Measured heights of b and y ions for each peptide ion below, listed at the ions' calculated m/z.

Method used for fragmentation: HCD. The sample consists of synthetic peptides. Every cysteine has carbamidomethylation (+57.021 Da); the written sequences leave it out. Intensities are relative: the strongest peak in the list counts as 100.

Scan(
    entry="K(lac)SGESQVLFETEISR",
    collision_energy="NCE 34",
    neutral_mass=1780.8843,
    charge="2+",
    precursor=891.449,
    peaks=[
    (175.1190,57.8,"y1"),
    (262.1510,28.3,"y2"),
    (288.1554,26.4,"b2"),
    (345.1768,30.6,"b3"),
    (375.2350,21.3,"y3"),
    (474.2195,16.3,"b4"),
    (504.2776,12.0,"y4"),
    (605.3253,19.6,"y5"),
    (734.3679,30.7,"y6"),
    (881.4363,83.9,"y7"),
    (994.5204,100.0,"y8"),
    (1093.5887,52.7,"y9"),
    (1221.6473,22.7,"y10"),
    (1308.6794,49.8,"y11"),
    (1437.7220,8.3,"y12"),
    (1494.7434,31.9,"y13"),
    (1581.7755,19.1,"y14")
]
)

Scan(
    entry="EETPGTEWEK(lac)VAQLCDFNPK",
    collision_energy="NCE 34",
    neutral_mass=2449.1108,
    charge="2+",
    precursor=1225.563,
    peaks=[
    (147.1128,19.1,"y1"),
    (244.1656,100.0,"y2"),
    (259.0925,20.6,"b2"),
    (358.2085,44.6,"y3"),
    (360.1401,8.3,"b3"),
    (505.2769,35.1,"y4"),
    (620.3038,30.0,"y5")
]
)

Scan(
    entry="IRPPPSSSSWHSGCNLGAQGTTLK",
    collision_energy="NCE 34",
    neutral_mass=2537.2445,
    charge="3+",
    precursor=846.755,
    peaks=[
    (147.1128,39.8,"y1"),
    (260.1969,25.3,"y2"),
    (270.1924,71.4,"b2"),
    (361.2445,22.7,"y3"),
    (462.2922,7.6,"y4"),
    (519.3137,26.1,"y5"),
    (616.8122,20.8,"b11^2"),
    (647.3723,15.6,"y6"),
    (648.3828,5.7,"b6"),
    (660.3282,26.9,"b12^2"),
    (688.8389,5.3,"b13^2"),
    (718.4094,6.2,"y7"),
    (722.3541,16.1,"y14^2"),
    (735.4148,6.5,"b7"),
    (768.8542,10.0,"b14^2"),
    (775.4308,43.9,"y8"),
    (825.8757,46.9,"b15^2"),
    (882.4177,34.6,"b16^2"),
    (888.5149,18.3,"y9"),
    (902.4258,5.2,"y17^2"),
    (909.4789,36.5,"b9"),
    (910.9285,45.0,"b17^2"),
    (946.4470,32.3,"b18^2"),
    (989.4578,14.0,"y19^2"),
    (1002.5579,13.7,"y10"),
    (1010.4763,17.0,"b19^2"),
    (1037.9841,6.7,"y20^2"),
    (1038.9871,19.3,"b20^2"),
    (1086.5106,15.9,"y21^2"),
    (1095.5582,100.0,"b10"),
    (1135.0370,31.5,"y22^2"),
    (1140.0348,6.7,"b22^2"),
    (1162.5885,10.0,"y11"),
    (1219.6100,40.9,"y12"),
    (1232.6171,22.1,"b11"),
    (1306.6420,64.4,"y13"),
    (1443.7009,17.4,"y14")
]
)

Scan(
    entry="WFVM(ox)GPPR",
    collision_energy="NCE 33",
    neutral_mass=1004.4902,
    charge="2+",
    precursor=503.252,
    peaks=[
    (175.1190,33.5,"y1"),
    (272.1717,5.8,"y2"),
    (287.1443,3.7,"y5^2"),
    (334.1550,51.9,"b2"),
    (336.6785,9.8,"y6^2"),
    (369.2245,21.4,"y3"),
    (410.2127,5.0,"y7^2"),
    (426.2459,88.5,"y4"),
    (433.2234,8.7,"b3"),
    (573.2814,73.5,"y5"),
    (672.3497,100.0,"y6"),
    (819.4182,71.1,"y7")
]
)

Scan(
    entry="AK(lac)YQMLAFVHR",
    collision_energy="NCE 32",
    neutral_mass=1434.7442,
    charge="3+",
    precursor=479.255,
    peaks=[
    (175.1190,78.5,"y1"),
    (272.1605,90.2,"b2"),
    (279.6610,21.5,"y4^2"),
    (312.1779,47.3,"y2"),
    (411.2463,53.8,"y3"),
    (435.2238,10.7,"b3"),
    (558.3147,90.9,"y4"),
    (563.2824,35.8,"b4"),
    (629.3518,100.0,"y5"),
    (694.3229,16.8,"b5"),
    (742.4359,30.0,"y6"),
    (807.4069,7.0,"b6"),
    (873.4764,26.0,"y7"),
    (878.4440,27.0,"b7")
]
)

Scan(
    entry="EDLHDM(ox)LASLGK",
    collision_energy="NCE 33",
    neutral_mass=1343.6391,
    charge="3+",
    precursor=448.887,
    peaks=[
    (147.1128,22.1,"y1"),
    (204.1343,100.0,"y2"),
    (317.2183,27.9,"y3"),
    (404.2504,69.0,"y4"),
    (475.2875,41.5,"y5"),
    (494.2500,6.6,"y9^2"),
    (588.3715,6.5,"y6"),
    (610.2467,3.3,"b5"),
    (735.4069,1.8,"y7"),
    (757.2821,6.3,"b6"),
    (850.4339,2.5,"y8")
]
)

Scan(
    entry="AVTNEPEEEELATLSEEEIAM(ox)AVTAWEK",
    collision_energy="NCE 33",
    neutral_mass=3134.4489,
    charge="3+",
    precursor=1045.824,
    peaks=[
    (147.1128,29.0,"y1"),
    (171.1128,33.3,"b2"),
    (272.1605,15.6,"b3"),
    (276.1554,47.4,"y2"),
    (386.2034,11.6,"b4"),
    (462.2347,68.9,"y3"),
    (515.2460,73.7,"b5"),
    (533.2719,61.1,"y4"),
    (612.2988,3.7,"b6"),
    (634.3195,100.0,"y5"),
    (733.3879,48.4,"y6"),
    (741.3414,7.9,"b7"),
    (804.4250,49.9,"y7"),
    (870.3840,8.1,"b8"),
    (951.4604,47.6,"y8"),
    (999.4266,11.5,"b9"),
    (1022.4976,92.0,"y9"),
    (1128.4691,40.5,"b10"),
    (1135.5817,33.8,"y10"),
    (1241.5532,25.1,"b11"),
    (1264.6241,21.3,"y11"),
    (1312.5903,19.1,"b12"),
    (1393.6667,18.3,"y12"),
    (1413.6379,10.6,"b13"),
    (1522.7094,10.6,"y13"),
    (1526.7220,6.5,"b14"),
    (1609.7415,18.9,"y14"),
    (1722.8254,5.4,"y15"),
    (1823.8732,4.7,"y16")
]
)